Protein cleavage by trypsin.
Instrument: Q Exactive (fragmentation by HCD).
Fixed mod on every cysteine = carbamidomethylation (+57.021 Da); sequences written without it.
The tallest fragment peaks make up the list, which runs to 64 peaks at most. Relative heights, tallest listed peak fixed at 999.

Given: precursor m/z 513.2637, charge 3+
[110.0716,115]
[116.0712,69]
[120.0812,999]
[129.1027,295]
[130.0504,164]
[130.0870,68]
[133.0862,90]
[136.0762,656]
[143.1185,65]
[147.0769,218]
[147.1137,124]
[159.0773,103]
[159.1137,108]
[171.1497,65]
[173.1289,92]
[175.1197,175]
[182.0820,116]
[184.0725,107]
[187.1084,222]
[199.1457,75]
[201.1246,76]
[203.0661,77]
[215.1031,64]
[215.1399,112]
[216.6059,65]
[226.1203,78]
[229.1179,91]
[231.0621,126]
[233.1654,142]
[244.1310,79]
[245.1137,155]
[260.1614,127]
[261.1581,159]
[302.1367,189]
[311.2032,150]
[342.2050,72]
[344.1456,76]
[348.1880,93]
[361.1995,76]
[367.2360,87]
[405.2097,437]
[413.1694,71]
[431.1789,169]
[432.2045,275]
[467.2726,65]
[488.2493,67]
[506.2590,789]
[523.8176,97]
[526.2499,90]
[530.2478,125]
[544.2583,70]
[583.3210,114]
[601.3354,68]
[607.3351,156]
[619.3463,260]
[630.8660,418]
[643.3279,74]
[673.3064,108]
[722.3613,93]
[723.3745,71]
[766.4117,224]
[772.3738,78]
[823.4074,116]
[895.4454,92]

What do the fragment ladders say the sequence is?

The precursor, m/z 513.2637 with charge state 3+, has neutral mass 1536.769 Da.

The y ions, taken from the C-terminus, build up from water plus a proton (19.018):
y1 147.1137: +128.0959 = K
y2 261.1581: +114.0444 = N
y3 348.1880: +87.0299 = S
y4 405.2097: +57.0217 = G
y5 506.2590: +101.0493 = T
y6 619.3463: +113.0873 = L/I
y7 766.4117: +147.0654 = F
y8 895.4454: +129.0337 = E
Taking the last y ion from MH+ leaves 642.33 = unidentified residues

Beginning at a proton (1.007), read the b ions from the N-terminus:
b2 187.1084: +186.1011 = a gap that could be S + V
b3 302.1367: +115.0283 = D
b5 530.2478: +228.1111 = a gap that could be D + L/I, or E + V, or M + P
b6 643.3279: +113.0801 = L/I
b7 772.3738: +129.0459 = E

Putting the steps together: <gap 186.1011>D<gap 228.1111>LEFLTGSNK. This is not a full sequence. Mass does not tell L from I, so L stands for either.

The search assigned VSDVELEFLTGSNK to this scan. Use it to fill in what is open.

- VS: calculated 186.100, observed 186.1011
- VE: calculated 228.111, observed 228.1111
Total: 1536.767 Da calculated, 1536.769 Da from the precursor.

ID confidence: 98%
Identified fragments: 120.0812 (F immonium), 129.1027 (y1-H2O), 130.0870 (y1-NH3), 147.1137 (y1), 159.0773 (int. TG), 159.1137 (a2), 187.1084 (b2), 201.1246 (int. VE-CO), 203.0661 (int. SD), 215.1031 (int. DV), 215.1399 (int. LT), 229.1179 (int. VE), 244.1310 (y2-NH3), 261.1581 (y2), 302.1367 (b3), 342.2050 (int. VEL), 344.1456 (int. DVE), 348.1880 (y3), 405.2097 (y4), 431.1789 (int. SDVE), 488.2493 (y5-H2O), 506.2590 (y5), 530.2478 (b5), 601.3354 (y6-H2O), 619.3463 (y6), 643.3279 (b6), 766.4117 (y7), 772.3738 (b7), 895.4454 (y8)